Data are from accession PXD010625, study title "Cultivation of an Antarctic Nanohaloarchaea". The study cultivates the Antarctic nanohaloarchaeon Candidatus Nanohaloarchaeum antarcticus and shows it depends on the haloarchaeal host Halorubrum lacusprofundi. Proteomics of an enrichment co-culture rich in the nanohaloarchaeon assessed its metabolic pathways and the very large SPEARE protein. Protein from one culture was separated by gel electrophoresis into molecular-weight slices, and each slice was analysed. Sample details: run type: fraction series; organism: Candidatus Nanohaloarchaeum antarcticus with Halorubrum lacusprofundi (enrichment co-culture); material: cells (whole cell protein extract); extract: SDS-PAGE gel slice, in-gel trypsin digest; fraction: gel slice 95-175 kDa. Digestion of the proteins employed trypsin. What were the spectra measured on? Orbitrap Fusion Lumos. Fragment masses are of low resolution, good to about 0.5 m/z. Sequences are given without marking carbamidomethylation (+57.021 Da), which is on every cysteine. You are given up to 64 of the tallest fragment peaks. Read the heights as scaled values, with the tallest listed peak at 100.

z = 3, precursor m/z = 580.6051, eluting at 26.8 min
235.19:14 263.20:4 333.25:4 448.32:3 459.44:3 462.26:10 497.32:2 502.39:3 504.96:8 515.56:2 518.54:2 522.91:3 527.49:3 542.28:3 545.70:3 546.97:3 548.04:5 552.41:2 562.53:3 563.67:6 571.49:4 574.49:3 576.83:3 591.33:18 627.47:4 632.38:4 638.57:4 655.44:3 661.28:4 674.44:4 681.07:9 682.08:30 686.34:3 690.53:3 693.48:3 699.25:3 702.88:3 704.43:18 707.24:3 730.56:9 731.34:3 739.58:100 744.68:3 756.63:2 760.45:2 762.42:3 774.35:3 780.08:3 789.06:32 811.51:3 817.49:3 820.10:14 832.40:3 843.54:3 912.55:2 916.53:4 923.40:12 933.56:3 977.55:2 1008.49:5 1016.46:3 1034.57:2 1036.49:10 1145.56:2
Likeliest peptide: YVDNRDCILEEGTR
Reliability: 0.99
Modifications: only the fixed ones
Elemental formula: C71H114N22O27S
Calculated monoisotopic mass: 1738.7944 Da
Matched intensity: 61%
Backbone bonds with an ion: 10 of 13
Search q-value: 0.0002
Stretches of unproven order: N4-R5, G12-R14
Annotated peaks:
235.19,a2
263.20,b2
333.25,y3
462.26,y4
546.97,y9++
591.33,y5
682.08,y11++
704.43,y6
730.56,y12-H2O++
739.58,y12++
789.06,y13++
817.49,y7
923.40,b7
977.55,y8
1036.49,b8